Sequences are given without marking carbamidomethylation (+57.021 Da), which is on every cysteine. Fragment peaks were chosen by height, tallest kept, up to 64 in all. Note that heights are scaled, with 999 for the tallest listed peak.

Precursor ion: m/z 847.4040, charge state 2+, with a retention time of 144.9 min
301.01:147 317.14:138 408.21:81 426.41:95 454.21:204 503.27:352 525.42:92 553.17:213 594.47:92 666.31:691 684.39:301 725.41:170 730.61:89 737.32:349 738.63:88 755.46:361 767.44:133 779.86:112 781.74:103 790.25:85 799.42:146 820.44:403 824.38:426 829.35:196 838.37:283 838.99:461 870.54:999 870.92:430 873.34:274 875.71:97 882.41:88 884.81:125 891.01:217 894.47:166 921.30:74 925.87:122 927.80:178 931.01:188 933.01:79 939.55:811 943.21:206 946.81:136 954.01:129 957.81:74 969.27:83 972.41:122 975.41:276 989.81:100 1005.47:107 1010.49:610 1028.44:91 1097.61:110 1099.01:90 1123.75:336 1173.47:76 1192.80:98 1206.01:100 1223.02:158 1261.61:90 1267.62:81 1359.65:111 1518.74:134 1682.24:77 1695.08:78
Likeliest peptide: EGIGDVLADGTYWAAR
Estimated confidence: 99%
Other candidates: -
PTMs: none; Formula: C75H112N20O25; Precursor mass error: -10.2 ppm; Explained intensity: 50%; Backbone bonds with an ion: 8 of 15; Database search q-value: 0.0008; Measured neutral mass: 1692.793 Da
What each peak is:
mz,ion
317.14,y3
454.21,b5-H2O
503.27,y4
553.17,b6-H2O
666.31,y5
684.39,b7
737.32,b8-H2O
755.46,b8
767.44,y6
824.38,y7
838.37,p-H2O²⁺
870.54,b9
921.30,y8-H2O
939.55,y8
1010.49,y9
1028.44,b11
1123.75,y10
1173.47,b12-H2O
1359.65,b13-H2O

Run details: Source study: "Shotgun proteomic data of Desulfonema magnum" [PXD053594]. The sample analysed here came from Desulfonema magnum str. Montpellier. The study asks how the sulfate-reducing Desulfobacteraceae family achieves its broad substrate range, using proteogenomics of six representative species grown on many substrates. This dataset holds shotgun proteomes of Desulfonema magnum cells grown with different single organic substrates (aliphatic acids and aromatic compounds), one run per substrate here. Conditions of this sample: material: cells; medium: butyrate; extract: whole-cell lysate, in-solution tryptic digest (shotgun). The proteins had been digested by trypsin. Tandem mass spectra were obtained on Bruker Daltonics amaZon series. Fragments were measured at unit resolution, so match them within 0.5 m/z.